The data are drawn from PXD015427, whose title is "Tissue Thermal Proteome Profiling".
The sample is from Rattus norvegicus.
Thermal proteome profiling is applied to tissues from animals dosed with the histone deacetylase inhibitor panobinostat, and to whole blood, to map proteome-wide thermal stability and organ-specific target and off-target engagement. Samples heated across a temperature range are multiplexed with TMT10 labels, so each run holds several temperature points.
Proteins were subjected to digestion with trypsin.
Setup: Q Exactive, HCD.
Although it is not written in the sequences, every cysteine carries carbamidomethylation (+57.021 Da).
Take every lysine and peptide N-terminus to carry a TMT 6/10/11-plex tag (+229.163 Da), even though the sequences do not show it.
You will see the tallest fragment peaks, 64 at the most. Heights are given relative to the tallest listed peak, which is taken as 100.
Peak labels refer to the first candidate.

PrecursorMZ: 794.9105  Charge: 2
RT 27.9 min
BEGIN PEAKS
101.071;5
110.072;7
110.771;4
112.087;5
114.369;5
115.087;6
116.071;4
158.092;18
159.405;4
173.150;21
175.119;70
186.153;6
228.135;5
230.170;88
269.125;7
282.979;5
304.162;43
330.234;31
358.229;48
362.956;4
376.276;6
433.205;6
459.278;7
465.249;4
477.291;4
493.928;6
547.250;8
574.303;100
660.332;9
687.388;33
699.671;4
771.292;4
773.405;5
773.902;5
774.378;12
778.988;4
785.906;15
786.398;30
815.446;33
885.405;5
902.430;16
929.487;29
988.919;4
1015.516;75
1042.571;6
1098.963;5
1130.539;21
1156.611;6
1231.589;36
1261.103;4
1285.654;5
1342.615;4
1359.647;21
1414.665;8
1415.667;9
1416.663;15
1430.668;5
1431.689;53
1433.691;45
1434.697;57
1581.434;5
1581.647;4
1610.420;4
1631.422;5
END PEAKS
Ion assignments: 175.119 [y1], 304.162 [y2], 433.205 [y3], 547.250 [y4], 660.332 [y5], 774.378 [y6], 902.430 [y7], 1015.516 [y8], 1130.539 [y9], 1231.589 [y10], 358.229 [b1], 459.278 [b2], 574.303 [b3], 687.388 [b4], 815.446 [b5], 929.487 [b6], 1042.571 [b7], 1156.611 [b8], 1285.654 [b9], 158.092 [y1-NH3], 885.405 [y7-NH3], 330.234 [a1], 785.906 [precursor-H2O(2+)], 786.398 [precursor-NH3(2+)], 228.135 [int NL], 101.071 [Imm-Q], 112.087 [Imm-R-NH3], 230.170 [intact tag]
Top candidate: QTDIQNLNEER
Estimated confidence: 99%
Close rivals: none found
PTMs: only the fixed ones
Monoisotopic mass: 1587.8056 Da
Error: +0.6 ppm
Intensity explained: 67%
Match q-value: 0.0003